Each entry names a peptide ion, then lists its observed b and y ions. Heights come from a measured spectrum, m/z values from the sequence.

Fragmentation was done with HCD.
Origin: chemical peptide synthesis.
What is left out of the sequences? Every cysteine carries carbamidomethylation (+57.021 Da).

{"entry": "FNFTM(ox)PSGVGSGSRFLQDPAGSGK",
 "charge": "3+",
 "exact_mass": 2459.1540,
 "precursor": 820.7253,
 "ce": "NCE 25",
 "mz_values": [147.113, 204.134, 262.119, 291.166, 348.188, 409.187, 419.225, 510.235, 516.278, 588.312, 631.305, 657.270, 660.339, 703.855, 732.365, 754.323, 759.363, 781.900, 810.410, 841.355, 853.926, 872.447, 902.453, 972.949, 975.971, 997.445, 1019.516, 1026.494, 1100.029, 1157.050, 1463.724],
 "intensity_values": [0.77, 1.18, 34.81, 1.07, 1.82, 10.18, 0.27, 5.58, 25.81, 0.63, 1.40, 9.90, 0.98, 0.93, 7.46, 0.41, 1.14, 1.32, 5.51, 0.34, 3.49, 0.45, 100.00, 1.16, 15.98, 0.46, 0.36, 19.08, 8.53, 0.42, 0.49],
 "ion": ["y1", "y2", "b2", "y3", "y4", "b3", "y5", "b4", "y6", "y11++", "y7", "b5", "y13++", "y14++", "y15++", "b6", "y8", "y16++", "y17++", "b7", "y18++", "y9", "y19++", "b18++", "y20++", "b9", "y10", "y21++", "y22++", "y23++", "y15"]}

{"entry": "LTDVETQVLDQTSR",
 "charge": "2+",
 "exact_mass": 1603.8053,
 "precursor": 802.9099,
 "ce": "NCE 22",
 "mz_values": [175.119, 215.139, 262.151, 330.166, 363.199, 429.234, 491.257, 524.275, 558.277, 588.796, 606.284, 638.331, 659.325, 695.844, 719.368, 746.368, 787.383, 818.437, 886.452, 946.495, 999.536, 1047.543, 1114.563, 1176.585, 1242.621, 1275.654, 1343.669, 1390.681],
 "intensity_values": [7.73, 16.43, 21.18, 37.18, 24.10, 30.05, 27.17, 3.62, 40.94, 2.44, 89.21, 6.87, 18.44, 13.94, 100.00, 10.14, 29.00, 74.07, 52.59, 48.19, 27.37, 99.80, 10.11, 95.95, 9.56, 19.42, 7.32, 29.61],
 "ion": ["y1", "b2", "y2", "b3", "y3", "b4", "y4", "y9++", "b5", "y10++", "y5", "y11++", "b6", "y12++", "y6", "y13++", "b7", "y7", "b8", "y8", "b9", "y9", "b10", "y10", "b11", "y11", "b12", "y12"]}

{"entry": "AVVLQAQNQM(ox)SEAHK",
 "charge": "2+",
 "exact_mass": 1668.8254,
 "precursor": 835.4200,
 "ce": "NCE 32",
 "mz_values": [147.113, 171.113, 270.181, 284.172, 355.209, 383.265, 480.714, 484.251, 511.324, 571.283, 580.262, 582.361, 644.291, 700.833, 710.420, 718.319, 750.367, 846.377, 952.521, 960.420, 1088.479, 1159.516, 1287.575, 1400.659, 1499.727],
 "intensity_values": [4.78, 54.79, 100.00, 12.83, 12.46, 19.59, 0.70, 4.66, 8.34, 11.77, 6.34, 10.11, 8.69, 20.25, 1.15, 9.94, 11.47, 7.51, 1.79, 23.18, 19.63, 48.95, 19.41, 13.66, 2.91],
 "ion": ["y1", "b2", "b3", "y2", "y3", "b4", "y8++", "y4", "b5", "y5", "y10++", "b6", "y11++", "y12++", "b7", "y6", "y13++", "y7", "b9", "y8", "y9", "y10", "y11", "y12", "y13"]}

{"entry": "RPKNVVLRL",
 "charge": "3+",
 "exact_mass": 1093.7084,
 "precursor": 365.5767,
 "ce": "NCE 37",
 "mz_values": [132.102, 248.653, 254.161, 288.203, 298.187, 382.256, 401.287, 496.299, 500.355, 595.367, 599.424, 713.467],
 "intensity_values": [27.98, 8.73, 70.17, 100.00, 6.76, 50.05, 96.58, 43.14, 91.31, 7.66, 29.76, 7.21],
 "ion": ["y1", "b4++", "b2", "y2", "b5++", "b3", "y3", "b4", "y4", "b5", "y5", "y6"]}

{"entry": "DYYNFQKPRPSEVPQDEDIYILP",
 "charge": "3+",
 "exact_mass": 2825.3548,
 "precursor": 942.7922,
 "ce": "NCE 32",
 "mz_values": [116.071, 229.155, 279.098, 442.161, 556.204, 703.272, 812.891, 831.331, 861.418, 885.949, 925.447, 982.961, 1047.482, 1104.995, 1161.537, 1243.069],
 "intensity_values": [74.51, 35.28, 15.34, 9.44, 13.96, 19.08, 40.62, 5.41, 12.16, 9.78, 15.25, 14.34, 5.98, 100.00, 24.45, 7.64],
 "ion": ["y1", "y2", "b2", "b3", "b4", "b5", "b13++", "b6", "b14++", "y15++", "b15++", "b16++", "b17++", "b18++", "b19++", "b20++"]}

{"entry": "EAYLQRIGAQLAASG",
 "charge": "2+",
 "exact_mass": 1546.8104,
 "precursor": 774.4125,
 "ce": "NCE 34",
 "mz_values": [163.071, 201.087, 234.108, 305.146, 364.150, 418.230, 466.253, 472.270, 477.234, 501.772, 546.288, 565.801, 605.293, 622.343, 657.862, 761.394, 874.478, 931.500, 943.532, 1002.537, 1071.591, 1130.595, 1184.675, 1243.679, 1314.716, 1347.738, 1385.754],
 "intensity_values": [97.85, 84.52, 29.13, 10.35, 65.48, 5.48, 15.56, 1.90, 11.27, 18.25, 2.43, 81.88, 7.85, 43.21, 7.04, 57.32, 33.89, 27.73, 20.18, 61.13, 25.29, 100.00, 16.03, 24.16, 25.54, 6.09, 7.53],
 "ion": ["y2", "b2", "y3", "y4", "b3", "y5", "b8++", "y10++", "b4", "b9++", "y6", "b10++", "b5", "b11++", "b12++", "b6", "b7", "b8", "y10", "b9", "y11", "b10", "y12", "b11", "b12", "y13", "b13"]}

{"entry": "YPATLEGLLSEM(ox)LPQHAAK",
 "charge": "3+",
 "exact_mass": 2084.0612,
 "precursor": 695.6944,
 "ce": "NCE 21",
 "mz_values": [147.113, 218.150, 261.123, 289.187, 326.182, 332.160, 382.724, 433.208, 456.242, 546.292, 564.279, 620.821, 651.357, 675.335, 705.874, 764.441, 770.395, 826.937, 845.440, 877.461, 898.948, 911.477, 912.980, 934.467, 958.524, 961.506, 969.985, 1040.519, 1127.551, 1174.599, 1321.634, 1434.719],
 "intensity_values": [9.07, 8.69, 26.27, 7.07, 14.23, 17.56, 5.48, 8.85, 11.24, 8.78, 16.41, 10.16, 55.28, 7.22, 21.05, 6.80, 21.19, 32.97, 12.04, 54.66, 11.07, 10.72, 100.00, 15.23, 18.62, 29.20, 15.03, 5.86, 9.60, 4.50, 6.92, 6.66],
 "ion": ["y1", "y2", "b2", "y3", "y6++", "b3", "y7++", "b4", "y8++", "b5", "y10++", "y11++", "y6", "b6", "y13++", "y7", "y14++", "y15++", "b8", "y16++", "b16++", "y8", "y17++", "b17++", "b9", "y18++", "b18++", "y9", "y10", "b11", "b12", "b13"]}

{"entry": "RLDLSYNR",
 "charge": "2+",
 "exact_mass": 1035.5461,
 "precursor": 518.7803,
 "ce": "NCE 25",
 "mz_values": [175.119, 270.192, 289.162, 385.219, 431.725, 498.303, 539.257, 585.336, 652.341, 748.399, 767.368, 862.442, 880.452],
 "intensity_values": [32.20, 6.48, 2.91, 98.54, 2.38, 10.86, 8.72, 17.05, 100.00, 19.43, 14.07, 32.54, 26.54],
 "ion": ["y1", "b2", "y2", "b3", "b7++", "b4", "y4", "b5", "y5", "b6", "y6", "b7", "y7"]}

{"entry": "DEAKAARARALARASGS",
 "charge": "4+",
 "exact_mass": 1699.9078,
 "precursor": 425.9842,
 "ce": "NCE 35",
 "mz_values": [106.050, 163.071, 245.077, 250.103, 316.114, 323.846, 347.525, 372.551, 385.219, 396.230, 407.214, 419.909, 444.754, 460.932, 462.608, 477.242, 484.611, 486.287, 513.622, 529.301, 532.629, 548.279, 577.325, 593.842, 612.844, 629.360, 661.363, 693.408, 732.400],
 "intensity_values": [2.52, 1.23, 6.76, 0.19, 0.26, 0.20, 0.07, 0.21, 0.22, 1.41, 0.09, 11.59, 0.25, 0.23, 19.08, 0.29, 1.31, 100.00, 0.45, 14.88, 10.27, 0.61, 0.48, 0.43, 0.18, 1.37, 0.44, 0.18, 0.75],
 "ion": ["y1", "y2", "b2", "y3", "b3", "b9+++", "b10+++", "y11+++", "b11+++", "y12+++", "b8++", "y13+++", "y9++", "b13+++", "y14+++", "y5", "b14+++", "y15+++", "b15+++", "y16+++", "b16+++", "y6", "b11++", "y12++", "b12++", "y13++", "y7", "y14++", "y8"]}

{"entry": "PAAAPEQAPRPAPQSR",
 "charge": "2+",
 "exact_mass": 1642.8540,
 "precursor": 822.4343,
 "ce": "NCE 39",
 "mz_values": [169.097, 175.119, 240.134, 262.151, 311.171, 390.210, 408.224, 454.757, 487.262, 490.275, 495.262, 537.267, 554.305, 558.299, 618.826, 655.352, 665.325, 667.352, 702.871, 735.378, 736.362, 738.389, 773.908, 908.506, 979.543, 989.516, 1107.602, 1157.606, 1333.697, 1382.718, 1469.750],
 "intensity_values": [54.05, 24.01, 100.00, 4.26, 29.88, 1.20, 2.77, 6.55, 9.82, 5.36, 1.33, 2.67, 23.56, 1.86, 0.77, 27.59, 2.76, 16.96, 8.34, 1.11, 3.63, 6.65, 5.91, 3.10, 1.51, 4.43, 0.94, 0.91, 4.20, 1.04, 1.96],
 "ion": ["b2", "y1", "b3", "y2", "b4", "y3", "b5", "y8++", "y4", "y9++", "b10++", "b6", "y10++", "y5", "y11++", "y6", "b7", "y12++", "y13++", "b15++", "b8", "y14++", "y15++", "y8", "y9", "b10", "y10", "b12", "y12", "b14", "b15"]}

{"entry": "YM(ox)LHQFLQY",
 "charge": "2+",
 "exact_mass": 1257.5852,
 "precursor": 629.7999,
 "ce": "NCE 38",
 "mz_values": [182.081, 310.140, 311.106, 345.157, 418.692, 424.190, 561.249, 689.308, 836.376, 949.460],
 "intensity_values": [87.01, 9.06, 32.35, 49.07, 9.12, 19.21, 57.57, 100.00, 86.52, 19.59],
 "ion": ["y1", "y2", "b2", "b5++", "b6++", "b3", "b4", "b5", "b6", "b7"]}

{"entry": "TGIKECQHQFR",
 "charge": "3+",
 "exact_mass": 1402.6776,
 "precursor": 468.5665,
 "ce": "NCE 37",
 "mz_values": [159.076, 175.119, 272.160, 294.156, 322.187, 400.255, 438.201, 450.246, 477.727, 502.722, 529.298, 541.756, 566.769, 587.305, 623.311, 651.822, 689.329, 715.363, 817.387, 875.394, 1004.437, 1132.532],
 "intensity_values": [27.44, 43.33, 2.63, 23.19, 53.22, 2.15, 22.46, 94.63, 1.27, 23.29, 5.52, 1.21, 100.00, 88.57, 6.00, 10.33, 3.78, 30.44, 3.35, 54.69, 64.01, 7.57],
 "ion": ["b2", "y1", "b3", "y4++", "y2", "b4", "y6++", "y3", "b8++", "y7++", "b5", "b9++", "y8++", "y4", "y9++", "y10++", "b6", "y5", "b7", "y6", "y7", "y8"]}